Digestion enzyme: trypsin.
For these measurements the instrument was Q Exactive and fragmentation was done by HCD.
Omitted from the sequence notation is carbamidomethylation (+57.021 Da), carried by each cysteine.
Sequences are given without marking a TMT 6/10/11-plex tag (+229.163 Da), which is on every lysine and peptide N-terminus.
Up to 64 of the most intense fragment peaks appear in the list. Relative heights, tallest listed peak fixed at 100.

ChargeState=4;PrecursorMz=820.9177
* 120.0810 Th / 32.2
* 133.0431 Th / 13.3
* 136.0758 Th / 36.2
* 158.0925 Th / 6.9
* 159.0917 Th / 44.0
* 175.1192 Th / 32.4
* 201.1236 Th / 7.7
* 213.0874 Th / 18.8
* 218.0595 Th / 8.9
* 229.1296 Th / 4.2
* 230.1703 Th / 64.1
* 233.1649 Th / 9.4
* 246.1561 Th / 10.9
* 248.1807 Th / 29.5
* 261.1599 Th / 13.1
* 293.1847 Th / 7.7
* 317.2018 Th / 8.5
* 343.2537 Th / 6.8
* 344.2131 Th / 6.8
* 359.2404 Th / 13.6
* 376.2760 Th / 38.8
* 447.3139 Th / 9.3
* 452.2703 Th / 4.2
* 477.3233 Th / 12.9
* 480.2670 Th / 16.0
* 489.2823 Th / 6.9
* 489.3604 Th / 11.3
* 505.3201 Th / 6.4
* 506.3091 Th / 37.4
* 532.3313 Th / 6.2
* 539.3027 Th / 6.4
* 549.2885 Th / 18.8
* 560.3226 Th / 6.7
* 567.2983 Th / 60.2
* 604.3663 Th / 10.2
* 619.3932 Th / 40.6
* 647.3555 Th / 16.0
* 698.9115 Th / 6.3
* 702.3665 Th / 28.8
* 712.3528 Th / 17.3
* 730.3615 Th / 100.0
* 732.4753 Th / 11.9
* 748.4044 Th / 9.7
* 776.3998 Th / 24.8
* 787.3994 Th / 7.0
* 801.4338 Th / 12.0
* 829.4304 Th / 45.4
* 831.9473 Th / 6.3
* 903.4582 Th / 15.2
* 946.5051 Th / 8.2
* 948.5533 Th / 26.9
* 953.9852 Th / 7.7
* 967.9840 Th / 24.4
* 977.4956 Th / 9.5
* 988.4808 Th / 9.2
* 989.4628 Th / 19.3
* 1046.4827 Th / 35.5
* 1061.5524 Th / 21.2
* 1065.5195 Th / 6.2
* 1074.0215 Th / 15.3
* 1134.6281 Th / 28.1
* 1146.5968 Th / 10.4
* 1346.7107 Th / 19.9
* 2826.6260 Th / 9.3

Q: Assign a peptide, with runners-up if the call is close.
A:
  SYSYVCGISSKDEPDWESLIFLAR (near certain, 99%)

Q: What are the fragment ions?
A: y1 175.1192; y2 246.1561; y3 359.2404; y4 506.3091; y5 619.3932; y6 732.4753; y8 948.5533; y9 1134.6281; y11 1346.7107; y16 2+ 1061.5524; b1 317.2018; b2 480.2670; b3 567.2983; b4 730.3615; b5 829.4304; b6 989.4628; b7 1046.4827; b12 2+ 903.4582; b13 2+ 967.9840; b15 2+ 1074.0215; y1-NH3 158.0925; y2-NH3 229.1296; y4-NH3 489.2823; b3-H2O 549.2885; b4-H2O 712.3528; b15-NH3 2+ 1065.5195; a2 452.2703; a3 539.3027; a4 702.3665; a5 801.4338; internal IS 201.1236; internal PD 213.0874; internal CG 218.0595; internal IF-CO 233.1649; internal IF 261.1599; internal SSK 532.3313; internal SKD 560.3226; internal SSKD 647.3555; immonium F 120.0810; immonium C(cam) 133.0431; immonium Y 136.0758; immonium W 159.0917; intact tag 230.1703

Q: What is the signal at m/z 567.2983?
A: The ion b3 gives the peak at m/z 567.2983; it corresponds to the first 3 residues (SYS), charge 1+.

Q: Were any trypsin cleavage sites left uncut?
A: Yes; the enzyme missed 1, after K11.

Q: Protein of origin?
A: GMP synthase [glutamine-hydrolyzing] (GMPS, P49915), residues 525 to 548.

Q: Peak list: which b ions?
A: b1, b2, b3, b4, b5, b6, b7, b12, b13 and b15.